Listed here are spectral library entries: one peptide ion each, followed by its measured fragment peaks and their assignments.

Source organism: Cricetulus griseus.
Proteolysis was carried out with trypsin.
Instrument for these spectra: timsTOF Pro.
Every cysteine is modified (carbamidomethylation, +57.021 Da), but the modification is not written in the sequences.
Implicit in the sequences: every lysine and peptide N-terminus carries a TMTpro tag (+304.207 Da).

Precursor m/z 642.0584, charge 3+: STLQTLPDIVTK
- mz 101.072 intens 3
- mz 112.074 intens 3
- mz 142.112 intens 3
- mz 150.058 intens 6
- mz 168.070 intens 2
- mz 173.144 intens 2
- mz 185.094 intens 37
- mz 187.136 intens 6
- mz 194.094 intens 3
- mz 201.125 intens 5
- mz 213.088 intens 24
- mz 239.155 intens 7
- mz 241.164 intens 3
- mz 243.114 intens 2
- mz 253.244 intens 64
- mz 255.250 intens 81
- mz 257.258 intens 83
- mz 261.270 intens 93
- mz 265.284 intens 100
- mz 279.136 intens 6
- mz 280.163 intens 1
- mz 281.189 intens 7
- mz 298.175 intens 2
- mz 305.212 intens 2 <intact tag>
- mz 311.197 intens 2
- mz 317.205 intens 2
- mz 326.170 intens 8 <LPD internal>
- mz 331.181 intens 3
- mz 333.158 intens 12
- mz 337.226 intens 2
- mz 357.325 intens 3
- mz 364.249 intens 2 <a1>
- mz 367.191 intens 2
- mz 374.235 intens 1
- mz 389.149 intens 4
- mz 391.244 intens 2
- mz 392.246 intens 8 <b1>
- mz 397.243 intens 1
- mz 418.243 intens 1
- mz 423.200 intens 2
- mz 425.240 intens 3 <PDIV internal>
- mz 449.265 intens 3
- mz 451.317 intens 15 <y1>
- mz 459.332 intens 2
- mz 463.292 intens 2
- mz 465.300 intens 5 <a2>
- mz 475.282 intens 10 <b2-H2O>
- mz 492.288 intens 2
- mz 493.290 intens 38 <b2>
- mz 534.352 intens 2 <y2-H2O>
- mz 551.360 intens 2
- mz 552.364 intens 39 <y2>
- mz 562.350 intens 2
- mz 578.378 intens 11 <a3>
- mz 587.304 intens 1
- mz 588.365 intens 6 <b3-H2O>
- mz 605.371 intens 2
- mz 606.374 intens 50 <b3>
- mz 623.401 intens 4
- mz 625.380 intens 1
- mz 633.420 intens 1 <y3-H2O>
- mz 650.430 intens 1
- mz 651.432 intens 25 <y3>
- mz 663.377 intens 2
- mz 672.388 intens 1
- mz 706.438 intens 9 <a4>
- mz 716.415 intens 1
- mz 733.422 intens 2
- mz 734.433 intens 39 <b4>
- mz 746.441 intens 1
- mz 747.444 intens 2
- mz 764.518 intens 7 <y4>
- mz 774.466 intens 1
- mz 790.459 intens 1
- mz 791.469 intens 14
- mz 800.448 intens 1
- mz 807.486 intens 8 <a5>
- mz 816.470 intens 1
- mz 817.468 intens 33 <b5-H2O>
- mz 834.489 intens 3
- mz 835.480 intens 30 <b5>
- mz 879.542 intens 7 <y5>
- mz 904.553 intens 1
- mz 920.574 intens 3 <a6>
- mz 930.553 intens 4 <b6-H2O>
- mz 948.566 intens 6 <b6>
- mz 976.596 intens 19 <y6>
- mz 1160.643 intens 1 <b8>
How sure: secure, 99%

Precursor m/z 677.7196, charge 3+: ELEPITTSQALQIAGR
- mz 120.084 intens 9
- mz 136.076 intens 13
- mz 159.116 intens 5
- mz 169.132 intens 7
- mz 175.116 intens 15 <y1>
- mz 183.149 intens 19
- mz 184.147 intens 5
- mz 185.093 intens 11
- mz 198.089 intens 3
- mz 201.122 intens 19
- mz 212.105 intens 3
- mz 214.153 intens 6
- mz 216.099 intens 7
- mz 223.158 intens 6
- mz 225.138 intens 6
- mz 231.136 intens 8
- mz 233.149 intens 3
- mz 242.148 intens 2 <IAG internal>
- mz 253.194 intens 45
- mz 255.252 intens 67
- mz 259.256 intens 79
- mz 261.266 intens 100
- mz 265.283 intens 63
- mz 287.154 intens 7
- mz 295.184 intens 2
- mz 303.184 intens 6
- mz 305.202 intens 15
- mz 307.176 intens 7
- mz 309.166 intens 5
- mz 312.189 intens 3 <PIT internal>
- mz 313.191 intens 14
- mz 315.184 intens 25
- mz 341.174 intens 5
- mz 343.200 intens 14
- mz 361.184 intens 8
- mz 363.176 intens 5
- mz 384.226 intens 2
- mz 387.218 intens 2
- mz 393.244 intens 5
- mz 397.137 intens 5
- mz 399.237 intens 3 <y4-NH3>
- mz 404.287 intens 3
- mz 406.261 intens 3 <a1>
- mz 416.262 intens 8 <y4>
- mz 429.221 intens 10
- mz 433.193 intens 2
- mz 434.255 intens 21 <b1>
- mz 439.268 intens 4
- mz 451.318 intens 3
- mz 455.196 intens 3
- mz 459.326 intens 5
- mz 463.291 intens 4
- mz 476.279 intens 3
- mz 483.263 intens 4
- mz 519.344 intens 8 <a2>
- mz 526.305 intens 2
- mz 529.328 intens 5 <b2-H2O>
- mz 544.322 intens 11 <y5>
- mz 546.336 intens 3
- mz 547.339 intens 34 <b2>
- mz 587.382 intens 2
- mz 598.294 intens 4
- mz 632.407 intens 2
- mz 633.360 intens 2
- mz 639.402 intens 9
- mz 648.386 intens 15 <a3>
- mz 656.370 intens 4
- mz 657.400 intens 27 <y6>
- mz 666.363 intens 3
- mz 675.407 intens 6
- mz 694.359 intens 3
- mz 711.414 intens 5 <y7-NH3>
- mz 728.440 intens 35 <y7>
- mz 773.444 intens 13 <b4>
- mz 775.360 intens 4
- mz 784.475 intens 4
- mz 802.491 intens 2
- mz 814.507 intens 2
- mz 828.424 intens 3
- mz 839.476 intens 12 <y8-NH3>
- mz 847.436 intens 3
- mz 856.500 intens 13 <y8>
- mz 857.516 intens 23
- mz 886.528 intens 16 <b5>
- mz 926.499 intens 5 <y9-NH3>
- mz 940.646 intens 3
- mz 943.530 intens 23 <y9>
- mz 969.547 intens 4 <b6-H2O>
- mz 988.572 intens 3
- mz 1044.580 intens 17 <y10>
- mz 1053.638 intens 4
- mz 1109.641 intens 4
- mz 1116.573 intens 3
- mz 1129.573 intens 2
- mz 1145.610 intens 5 <y11>
- mz 1146.627 intens 13
- mz 1158.628 intens 3
- mz 1194.641 intens 3
- mz 1205.618 intens 2
- mz 1287.743 intens 3
How sure: secure, 99%